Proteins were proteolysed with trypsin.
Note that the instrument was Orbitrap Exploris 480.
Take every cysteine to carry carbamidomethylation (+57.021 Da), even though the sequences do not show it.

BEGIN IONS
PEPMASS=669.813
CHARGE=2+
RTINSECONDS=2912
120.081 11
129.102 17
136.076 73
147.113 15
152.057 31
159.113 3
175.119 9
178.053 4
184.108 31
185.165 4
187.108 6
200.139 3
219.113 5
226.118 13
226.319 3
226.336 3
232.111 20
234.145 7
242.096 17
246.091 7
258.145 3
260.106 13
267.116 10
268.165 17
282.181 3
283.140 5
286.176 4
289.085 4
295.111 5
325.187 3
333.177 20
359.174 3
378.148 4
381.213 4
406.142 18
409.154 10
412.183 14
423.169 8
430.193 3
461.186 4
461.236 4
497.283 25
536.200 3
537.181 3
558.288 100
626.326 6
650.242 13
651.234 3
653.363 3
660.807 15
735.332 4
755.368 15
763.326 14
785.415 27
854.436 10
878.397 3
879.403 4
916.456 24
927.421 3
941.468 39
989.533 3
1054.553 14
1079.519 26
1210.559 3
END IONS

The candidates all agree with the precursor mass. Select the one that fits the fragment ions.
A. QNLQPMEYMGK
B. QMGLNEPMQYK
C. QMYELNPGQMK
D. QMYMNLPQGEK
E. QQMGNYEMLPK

D, namely QMYMNLPQGEK.

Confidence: 99%
Peak assignments:
129.10  y1-H2O
136.08  immonium Y
147.11  y1
226.12  internal PQ
232.11  a2
242.10  b2-H2O
246.09  internal MN
258.15  y2-H2O
260.11  b2
267.12  internal MY-CO
283.14  internal PQG
295.11  internal MY
325.19  internal NLP
333.18  y3
359.17  internal MNL
406.14  b3-NH3
409.15  internal YMN
412.18  internal PQGE
423.17  b3
461.24  y4
536.20  b4-H2O
537.18  b4-NH3
558.29  y5
650.24  b5-H2O
653.36  y6-H2O
660.81  parent-H2O++
763.33  b6-H2O
785.42  y7
878.40  b7
916.46  y8
1079.52  y9
1210.56  y10
Apparently also in the isolation window: VSVISVEEPPQR (2+), giving y1 175.12, b2 187.11, b3 286.18, y4 497.28, y5 626.33, y6 755.37, y7 854.44, y8 941.47, y9 1054.55